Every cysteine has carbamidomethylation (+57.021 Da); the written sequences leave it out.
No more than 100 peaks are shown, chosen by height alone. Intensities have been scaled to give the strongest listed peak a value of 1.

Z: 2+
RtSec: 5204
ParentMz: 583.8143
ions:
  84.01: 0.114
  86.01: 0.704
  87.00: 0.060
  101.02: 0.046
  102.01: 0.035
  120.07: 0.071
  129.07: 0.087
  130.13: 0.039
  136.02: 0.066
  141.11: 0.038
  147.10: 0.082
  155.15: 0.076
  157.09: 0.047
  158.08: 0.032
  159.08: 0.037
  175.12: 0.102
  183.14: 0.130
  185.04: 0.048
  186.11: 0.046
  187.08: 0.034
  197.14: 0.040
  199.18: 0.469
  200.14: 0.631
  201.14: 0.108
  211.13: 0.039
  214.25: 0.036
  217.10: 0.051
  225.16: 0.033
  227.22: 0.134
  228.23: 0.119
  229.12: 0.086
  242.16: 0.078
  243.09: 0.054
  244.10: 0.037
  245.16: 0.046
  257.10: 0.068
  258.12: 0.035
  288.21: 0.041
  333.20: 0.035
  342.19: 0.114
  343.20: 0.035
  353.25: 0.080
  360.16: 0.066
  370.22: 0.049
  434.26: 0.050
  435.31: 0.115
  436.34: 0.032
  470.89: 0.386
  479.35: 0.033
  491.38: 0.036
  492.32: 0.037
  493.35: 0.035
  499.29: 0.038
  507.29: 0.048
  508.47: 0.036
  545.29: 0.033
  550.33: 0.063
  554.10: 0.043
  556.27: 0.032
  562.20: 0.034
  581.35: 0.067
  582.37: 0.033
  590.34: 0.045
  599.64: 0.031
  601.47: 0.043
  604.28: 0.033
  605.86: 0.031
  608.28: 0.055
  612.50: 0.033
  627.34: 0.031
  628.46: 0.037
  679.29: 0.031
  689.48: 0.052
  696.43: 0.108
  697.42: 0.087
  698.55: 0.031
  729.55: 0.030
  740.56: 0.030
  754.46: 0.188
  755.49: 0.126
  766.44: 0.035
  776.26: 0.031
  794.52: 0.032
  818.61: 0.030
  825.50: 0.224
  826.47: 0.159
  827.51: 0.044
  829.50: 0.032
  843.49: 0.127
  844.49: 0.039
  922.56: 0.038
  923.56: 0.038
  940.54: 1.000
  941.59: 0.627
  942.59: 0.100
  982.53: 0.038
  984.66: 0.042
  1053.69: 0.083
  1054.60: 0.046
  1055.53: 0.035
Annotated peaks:
y1 175.12
y2 288.21
y3 435.31
y4 550.33
y5 697.42
y6 754.46
y7 825.50
y8 940.54
y8^2 470.89
y9 1053.69
b2 227.22
b3 342.19
y8-18 922.56
a2 199.18
imm F 120.07
y3 iso1 436.34
y5 iso1 698.55
y8 iso1 941.59
y9 iso1 1054.60
Assignment: LLDAGFDFLR [almost certain, 99%]
Mods: none; Formula: C55H83N13O15; Theoretical neutral mass: 1165.6132 Da; Intensity explained: 41%; Bonds covered: 9 of 9; From protein: Histone lysine methyltransferase, SET, putative (TGME49_292170, S8F0I2); Protein's organism: Toxoplasma gondii; Measured neutral mass: 1165.614 Da; Order not fixed by the main ion series: none

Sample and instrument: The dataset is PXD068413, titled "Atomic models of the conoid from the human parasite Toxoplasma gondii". In terms of species, the sample is from Toxoplasma gondii. Peptides were generated by digestion with trypsin. The measurements were made on Orbitrap Eclipse. Fragment masses are of low resolution, good to about 0.5 m/z.